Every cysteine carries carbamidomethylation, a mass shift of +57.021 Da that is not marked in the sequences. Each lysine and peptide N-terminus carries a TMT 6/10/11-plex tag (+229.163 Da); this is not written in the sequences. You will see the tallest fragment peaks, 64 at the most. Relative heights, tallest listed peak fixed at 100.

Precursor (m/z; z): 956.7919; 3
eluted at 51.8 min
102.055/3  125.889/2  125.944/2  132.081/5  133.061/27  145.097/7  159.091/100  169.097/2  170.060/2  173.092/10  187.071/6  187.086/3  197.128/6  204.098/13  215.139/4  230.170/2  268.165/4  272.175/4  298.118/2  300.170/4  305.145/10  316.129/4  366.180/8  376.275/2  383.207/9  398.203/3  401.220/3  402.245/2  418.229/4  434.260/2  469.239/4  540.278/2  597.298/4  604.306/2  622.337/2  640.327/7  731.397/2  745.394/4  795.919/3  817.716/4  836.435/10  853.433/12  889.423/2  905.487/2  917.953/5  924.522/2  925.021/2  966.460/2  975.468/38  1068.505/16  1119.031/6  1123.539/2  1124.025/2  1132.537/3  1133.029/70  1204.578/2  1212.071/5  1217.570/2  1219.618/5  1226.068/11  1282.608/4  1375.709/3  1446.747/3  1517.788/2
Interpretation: GFSTVDSAERPITDEDWEWLTAN
Est. probability: 50%
Also possible: GFSTVDSAERPLTDEDWEWLTAN, 50%
The I/L forms fit the peaks equally well.
What each peak is (first sequence): 102.055 immonium E, 133.061 y1, 145.097 internal-TA-CO, 159.091 immonium W, 173.092 internal-TA, 187.071 y2-NH3, 197.128 internal-IT-H2O, 204.098 y2, 215.139 internal-IT, 230.170 intact tag, 272.175 internal-WL-CO, 298.118 internal-WE-H2O, 300.170 internal-WL, 305.145 y3, 316.129 internal-WE, 383.207 internal-WLT-H2O, 401.220 internal-WLT, 418.229 y4, 434.260 b2, 604.306 y5, 622.337 b4, 640.327 b10(2+), 745.394 b12(2+), 795.919 b13(2+), 836.435 b6, 853.433 b14(2+), 917.953 b15(2+), 966.460 b16-H2O(2+), 975.468 b16(2+), 1068.505 b17(2+), 1123.539 b9, 1133.029 b18(2+), 1226.068 b19(2+), 1282.608 b20(2+)

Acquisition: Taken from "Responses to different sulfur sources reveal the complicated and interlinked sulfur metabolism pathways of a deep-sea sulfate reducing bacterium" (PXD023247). Organism(s): Oceanidesulfovibrio marinus. Experimental condition: run type: fraction series; strain: CS1; material: cells. Proteins were cut into peptides with trypsin. Instrument and fragmentation method: Q Exactive Plus, HCD.